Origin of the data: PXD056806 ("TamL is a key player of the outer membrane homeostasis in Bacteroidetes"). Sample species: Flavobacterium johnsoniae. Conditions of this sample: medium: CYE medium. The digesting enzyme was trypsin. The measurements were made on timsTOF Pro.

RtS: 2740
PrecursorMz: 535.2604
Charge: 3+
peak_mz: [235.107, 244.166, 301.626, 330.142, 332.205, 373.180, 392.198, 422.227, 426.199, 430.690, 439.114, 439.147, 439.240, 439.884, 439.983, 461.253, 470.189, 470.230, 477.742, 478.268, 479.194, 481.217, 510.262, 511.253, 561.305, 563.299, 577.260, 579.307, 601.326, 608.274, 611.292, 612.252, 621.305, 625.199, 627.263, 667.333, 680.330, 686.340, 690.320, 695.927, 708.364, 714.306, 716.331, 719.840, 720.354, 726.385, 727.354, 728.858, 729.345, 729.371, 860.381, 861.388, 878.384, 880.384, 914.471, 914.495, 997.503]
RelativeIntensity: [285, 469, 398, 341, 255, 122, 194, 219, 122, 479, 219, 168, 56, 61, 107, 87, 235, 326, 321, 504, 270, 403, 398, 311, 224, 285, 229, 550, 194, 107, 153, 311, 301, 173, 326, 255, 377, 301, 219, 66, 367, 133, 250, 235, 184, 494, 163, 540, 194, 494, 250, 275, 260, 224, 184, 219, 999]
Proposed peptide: FSEDKT(-h2o)STFTFSPK
Confidence: 75%
Also possible: FSEDKTST(-h2o)FTFSPK (confidence 5%); FSEDKTS(-h2o)TFTFSPK (confidence 5%)
The site of the modification is ambiguous.
Protein match: Outer membrane protein beta-barrel domain-containing protein (SAMN05444388_101417, O30488)
Annotation (top candidate): 235.107 b(2), 244.166 y(2), 430.690 b(8)-H2O²⁺, 478.268 y(4), 561.305 y(5)-H2O, 563.299 y(10)²⁺, 579.307 y(5), 690.320 b(6), 708.364 y(6)-H2O, 719.840 y(13)-H2O²⁺, 726.385 y(6), 728.858 y(13)²⁺, 729.345 b(13)²⁺, 860.381 b(8)-H2O, 861.388 b(8)-H2O 13C, 878.384 b(8), 914.471 y(8), 997.503 y(9)